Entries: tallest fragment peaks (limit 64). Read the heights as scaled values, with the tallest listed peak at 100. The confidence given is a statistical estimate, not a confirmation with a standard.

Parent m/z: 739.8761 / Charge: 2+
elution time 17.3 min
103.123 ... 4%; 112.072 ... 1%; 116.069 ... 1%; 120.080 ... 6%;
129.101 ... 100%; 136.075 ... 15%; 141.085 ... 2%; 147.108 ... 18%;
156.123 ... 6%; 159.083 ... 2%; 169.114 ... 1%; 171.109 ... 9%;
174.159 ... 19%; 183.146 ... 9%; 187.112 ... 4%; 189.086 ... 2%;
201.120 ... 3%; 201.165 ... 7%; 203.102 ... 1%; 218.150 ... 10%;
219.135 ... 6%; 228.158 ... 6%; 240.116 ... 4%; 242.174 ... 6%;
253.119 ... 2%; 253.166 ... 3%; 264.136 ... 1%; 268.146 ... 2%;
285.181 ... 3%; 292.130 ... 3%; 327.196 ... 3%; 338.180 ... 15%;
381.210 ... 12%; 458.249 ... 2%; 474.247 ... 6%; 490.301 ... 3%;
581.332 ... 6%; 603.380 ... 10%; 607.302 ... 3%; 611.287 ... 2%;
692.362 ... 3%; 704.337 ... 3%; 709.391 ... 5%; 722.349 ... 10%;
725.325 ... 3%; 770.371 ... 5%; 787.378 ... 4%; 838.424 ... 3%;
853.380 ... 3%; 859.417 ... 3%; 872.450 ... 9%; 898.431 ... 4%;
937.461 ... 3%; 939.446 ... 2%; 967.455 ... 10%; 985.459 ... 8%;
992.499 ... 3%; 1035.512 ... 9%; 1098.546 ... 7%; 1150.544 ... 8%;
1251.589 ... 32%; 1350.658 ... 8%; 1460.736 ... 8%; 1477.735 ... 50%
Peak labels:
129.101  y1-H2O
1251.589  y10
136.075  imm. Y
381.210  y3
218.150  y2
967.455  b8-H2O
1035.512  y8
872.450  y7
985.459  b8
1150.544  y9
1350.658  y11
1098.546  b9
581.332  y5
709.391  y6
770.371  b6
898.431  b7
692.362  y6-NH3
607.302  b5
Possible sequences:
#1 KVTDYYQSIYAK | 90%
Modifications: none; Error: -5.2 ppm; Share of listed intensity explained: 48%; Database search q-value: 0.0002; Precursor neutral mass: 1477.738 Da; Stretches of unproven order: A11-K12

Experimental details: The proteins had been digested by trypsin.